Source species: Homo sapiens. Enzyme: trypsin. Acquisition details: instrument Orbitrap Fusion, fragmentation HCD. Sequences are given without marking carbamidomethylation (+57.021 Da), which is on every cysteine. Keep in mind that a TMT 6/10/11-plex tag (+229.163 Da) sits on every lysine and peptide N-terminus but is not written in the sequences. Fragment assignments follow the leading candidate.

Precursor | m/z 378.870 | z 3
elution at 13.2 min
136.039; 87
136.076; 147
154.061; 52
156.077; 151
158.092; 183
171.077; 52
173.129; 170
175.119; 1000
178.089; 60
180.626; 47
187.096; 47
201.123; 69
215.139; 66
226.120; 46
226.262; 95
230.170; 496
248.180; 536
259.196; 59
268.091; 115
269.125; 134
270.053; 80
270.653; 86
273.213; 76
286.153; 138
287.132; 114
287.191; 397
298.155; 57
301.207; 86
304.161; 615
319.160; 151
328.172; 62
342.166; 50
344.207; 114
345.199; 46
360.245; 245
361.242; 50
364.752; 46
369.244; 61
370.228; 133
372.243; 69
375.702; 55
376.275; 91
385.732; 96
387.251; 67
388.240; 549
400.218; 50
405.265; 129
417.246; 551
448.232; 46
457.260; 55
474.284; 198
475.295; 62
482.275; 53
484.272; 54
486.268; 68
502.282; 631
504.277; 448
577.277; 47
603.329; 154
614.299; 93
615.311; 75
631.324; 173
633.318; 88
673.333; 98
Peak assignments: y(1)-NH3 (158.092), int SL-CO (173.129), y(1) (175.119), int SL (201.123), cleaved tag (230.170), a(1) (259.196), y(2)-H2O (286.153), y(2)-NH3 (287.132), b(1) (287.191), y(2) (304.161), a(2) (360.245), b(2)-H2O (370.228), b(2) (388.240), y(3)-NH3 (400.218), y(3) (417.246), a(3) (474.284), b(3)-H2O (484.272), y(4)-H2O (486.268), b(3) (502.282), y(4) (504.277), a(4) (603.329), b(4)-NH3 (614.299), y(5)-H2O (615.311), b(4) (631.324), y(5) (633.318)
ID: GTNESLER
ID confidence: 0.99
Mods: only the fixed ones
Monoisotopic mass: 1133.5880 Da
Cleavages seen: 7 of 7
Order not shown by the fragments: none